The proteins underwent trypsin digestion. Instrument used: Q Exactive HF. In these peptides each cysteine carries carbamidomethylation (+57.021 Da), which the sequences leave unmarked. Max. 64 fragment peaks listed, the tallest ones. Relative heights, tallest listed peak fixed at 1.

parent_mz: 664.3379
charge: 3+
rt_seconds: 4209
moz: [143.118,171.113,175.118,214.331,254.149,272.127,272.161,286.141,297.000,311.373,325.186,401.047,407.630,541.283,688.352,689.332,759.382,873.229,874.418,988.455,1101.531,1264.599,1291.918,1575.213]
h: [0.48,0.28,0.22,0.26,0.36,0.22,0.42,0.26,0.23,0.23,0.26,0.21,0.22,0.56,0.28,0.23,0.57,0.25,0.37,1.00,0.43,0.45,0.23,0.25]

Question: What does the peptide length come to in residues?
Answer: 19 residues.

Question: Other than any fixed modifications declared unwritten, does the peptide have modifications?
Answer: Negative.

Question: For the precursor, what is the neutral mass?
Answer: 1989.992 Da [(m/z − 1.00728) × 3].

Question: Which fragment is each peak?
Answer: y1 +R 175.118; y5 541.283; y6 +F 688.352; y7 +A 759.382; y8 +D 874.418; y9 +N 988.455; y10 +I 1101.531; y11 +Y 1264.599; b2 +GL 171.113; b3 +T 272.161; b3-H2O 254.149; b4-H2O 325.186; a2 143.118; internal LGD 286.141

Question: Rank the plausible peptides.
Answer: GLTALGDVYINDAFGTAHR [99%]

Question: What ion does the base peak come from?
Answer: m/z: 988.455 | Ion: y9 | Description: the last 9 residues (NDAFGTAHR), charge 1+

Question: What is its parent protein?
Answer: Phosphoglycerate kinase (ASPBRDRAFT_121608, A0A1L9UQT3), residues 153 to 171.

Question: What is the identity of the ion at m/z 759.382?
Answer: At m/z 759.382: y7, corresponding to the last 7 residues (AFGTAHR), charge 1+.

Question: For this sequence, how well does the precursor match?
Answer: Theory gives m/z 664.3376; the error is then +0.5 ppm.